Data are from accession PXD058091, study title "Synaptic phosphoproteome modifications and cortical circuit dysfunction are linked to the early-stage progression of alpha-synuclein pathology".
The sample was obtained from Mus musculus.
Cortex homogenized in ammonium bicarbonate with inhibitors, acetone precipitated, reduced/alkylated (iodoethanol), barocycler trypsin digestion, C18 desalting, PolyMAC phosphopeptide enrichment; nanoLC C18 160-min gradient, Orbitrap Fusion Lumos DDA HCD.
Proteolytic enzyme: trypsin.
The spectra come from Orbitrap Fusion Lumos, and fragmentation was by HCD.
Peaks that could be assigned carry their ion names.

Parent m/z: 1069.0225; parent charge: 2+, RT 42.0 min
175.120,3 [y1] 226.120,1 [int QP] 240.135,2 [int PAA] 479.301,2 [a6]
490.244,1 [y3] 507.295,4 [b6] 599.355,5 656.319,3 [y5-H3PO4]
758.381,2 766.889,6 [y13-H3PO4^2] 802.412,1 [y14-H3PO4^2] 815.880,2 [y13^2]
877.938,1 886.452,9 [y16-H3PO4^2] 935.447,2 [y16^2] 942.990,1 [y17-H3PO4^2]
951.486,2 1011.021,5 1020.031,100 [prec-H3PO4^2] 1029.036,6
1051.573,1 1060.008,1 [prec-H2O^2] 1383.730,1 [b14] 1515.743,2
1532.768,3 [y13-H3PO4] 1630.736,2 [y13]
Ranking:
1. GPLPAAPPTAPERQPS(ph)WER (prob. 90%)
Mods: phosphorylation on S16 | Precursor error: +7.1 ppm | Intensity explained: 86% | Bonds covered: 5 of 18 | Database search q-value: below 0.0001 | Taxon: Mus musculus | Neutral mass: 2136.030 Da | Residues the ladder does not order: G1-L3, P4-A6, P7-Q14, P15-S16, W17-E18